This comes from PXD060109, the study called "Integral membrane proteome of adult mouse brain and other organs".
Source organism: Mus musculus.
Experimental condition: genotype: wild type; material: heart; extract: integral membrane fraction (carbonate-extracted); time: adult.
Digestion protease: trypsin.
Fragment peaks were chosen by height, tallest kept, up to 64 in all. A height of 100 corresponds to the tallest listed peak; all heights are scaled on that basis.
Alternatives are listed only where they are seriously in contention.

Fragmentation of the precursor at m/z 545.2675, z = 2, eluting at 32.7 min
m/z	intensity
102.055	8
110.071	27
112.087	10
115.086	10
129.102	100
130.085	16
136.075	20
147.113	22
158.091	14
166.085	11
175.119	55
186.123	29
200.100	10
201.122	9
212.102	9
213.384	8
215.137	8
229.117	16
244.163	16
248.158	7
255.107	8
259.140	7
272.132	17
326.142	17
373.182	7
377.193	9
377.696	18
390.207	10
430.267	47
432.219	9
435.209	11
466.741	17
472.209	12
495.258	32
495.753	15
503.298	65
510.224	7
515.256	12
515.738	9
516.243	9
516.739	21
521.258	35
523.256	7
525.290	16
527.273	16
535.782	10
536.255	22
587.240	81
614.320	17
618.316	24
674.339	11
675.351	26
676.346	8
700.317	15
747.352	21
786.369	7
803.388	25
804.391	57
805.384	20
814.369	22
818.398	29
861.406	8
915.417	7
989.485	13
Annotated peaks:
587.240 → b5
503.298 → y4
175.119 → y1
818.398 → y7
618.316 → y5
536.255 → prec-H2O(2+)
814.369 → b7
747.352 → y6
326.142 → b3-NH3
272.132 → b2
700.317 → b6
158.091 → y1-NH3
472.209 → b4
390.207 → y3
112.087 → immonium R-NH3
255.107 → b2-NH3
102.055 → immonium E
915.417 → b8
786.369 → a7
373.182 → y3-NH3
259.140 → y2-NH3
Match: [+27.9949]-SRAEDLNTR - 0.45; alternatively S[+27.9949]RAEDLNTR - 0.40
Organism: Mus musculus; Neutral mass: 1088.520 Da